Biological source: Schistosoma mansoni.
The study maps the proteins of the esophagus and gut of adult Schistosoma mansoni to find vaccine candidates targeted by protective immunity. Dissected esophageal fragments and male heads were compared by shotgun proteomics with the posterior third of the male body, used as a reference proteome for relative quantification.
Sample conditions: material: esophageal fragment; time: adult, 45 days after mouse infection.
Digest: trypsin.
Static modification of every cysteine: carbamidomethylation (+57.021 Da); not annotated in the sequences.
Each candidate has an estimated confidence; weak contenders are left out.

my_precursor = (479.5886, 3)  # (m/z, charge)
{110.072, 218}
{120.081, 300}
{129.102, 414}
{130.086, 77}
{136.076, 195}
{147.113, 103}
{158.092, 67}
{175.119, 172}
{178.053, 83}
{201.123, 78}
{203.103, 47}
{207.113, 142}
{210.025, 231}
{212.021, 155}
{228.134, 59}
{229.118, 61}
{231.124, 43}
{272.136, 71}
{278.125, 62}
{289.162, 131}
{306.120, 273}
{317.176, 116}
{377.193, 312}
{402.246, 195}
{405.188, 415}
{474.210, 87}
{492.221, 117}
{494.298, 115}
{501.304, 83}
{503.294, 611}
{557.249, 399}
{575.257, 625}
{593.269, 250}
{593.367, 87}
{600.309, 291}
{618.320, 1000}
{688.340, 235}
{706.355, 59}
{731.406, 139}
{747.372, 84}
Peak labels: 175.119 y1, 289.162 y2, 402.246 y3, 503.294 y4, 618.320 y5, 731.406 y6, 306.120 b3, 405.188 b4, 492.221 b5, 593.269 b6, 706.355 b7, 158.092 y1-NH3, 272.136 y2-NH3, 600.309 y5-H2O, 474.210 b5-H2O, 575.257 b6-H2O, 688.340 b7-H2O, 278.125 a3, 377.193 a4, 201.123 internal ID-CO, 228.134 internal LN, 229.118 internal ID, 110.072 Imm-H
Ranked matches:
1. [-17.0265]-QGHVSTLIDTLNR: 0.99
PTMs: cyclisation to pyroglutamate on the N-terminus
Chemical formula: C61H101N19O21
Calculated mass: 1435.7419 Da
Bonds covered: 10 of 12
Measured neutral mass: 1435.744 Da
Probably mixed in: KTVTAMDVVYALK [z=3] - 147.113 y1, 494.298 y4, 501.304 b5, 593.367 y5, 747.372 b7